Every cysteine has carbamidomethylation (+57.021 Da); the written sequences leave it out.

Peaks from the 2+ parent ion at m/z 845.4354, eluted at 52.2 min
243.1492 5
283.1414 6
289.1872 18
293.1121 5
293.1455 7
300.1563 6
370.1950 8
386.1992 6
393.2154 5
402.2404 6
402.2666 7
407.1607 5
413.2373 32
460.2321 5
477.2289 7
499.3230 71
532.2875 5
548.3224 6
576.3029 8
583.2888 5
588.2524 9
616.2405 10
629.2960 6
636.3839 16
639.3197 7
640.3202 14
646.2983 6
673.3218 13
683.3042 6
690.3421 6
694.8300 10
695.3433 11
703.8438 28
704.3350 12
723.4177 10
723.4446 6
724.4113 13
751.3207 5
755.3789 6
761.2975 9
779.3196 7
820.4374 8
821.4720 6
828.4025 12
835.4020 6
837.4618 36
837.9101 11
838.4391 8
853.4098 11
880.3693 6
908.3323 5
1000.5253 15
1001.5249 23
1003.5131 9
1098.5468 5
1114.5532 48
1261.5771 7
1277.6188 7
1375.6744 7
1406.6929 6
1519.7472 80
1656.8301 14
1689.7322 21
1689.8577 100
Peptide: AVIEYNYNSHPIAAK, 0.99
Error: +2.4 ppm | Cleavages seen: 11 of 14 | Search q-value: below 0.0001 | From protein: Cytochrome c oxidase subunit 2 (cox2, P21534) | Precursor neutral mass: 1688.856 Da | Residues whose order the peaks leave open: A1-V2, A13-K15
Labelled peaks: 289.1872: y3 | 402.2666: y4 | 499.3230: y5 | 636.3839: y6 | 723.4177: y7 | 837.4618: y8 | 1000.5253: y9 | 1114.5532: y10 | 1277.6188: y11 | 639.3197: y11++ | 1406.6929: y12 | 703.8438: y12++ | 1519.7472: y13 | 413.2373: b4 | 576.3029: b5 | 690.3421: b6 | 853.4098: b7 | 820.4374: y8-NH3 | 694.8300: y12-H2O++ | 673.3218: b6-NH3 | 835.4020: b7-H2O | 1689.8577: parent | 293.1121: EY internal

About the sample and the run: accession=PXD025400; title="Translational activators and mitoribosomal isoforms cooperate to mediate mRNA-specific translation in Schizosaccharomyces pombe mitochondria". Sample organism: Schizosaccharomyces pombe 927. Recorded for this sample: material: mitochondria; extract: anti-cMyc immunoprecipitate. Proteins were digested with trypsin. The instrument was timsTOF Pro.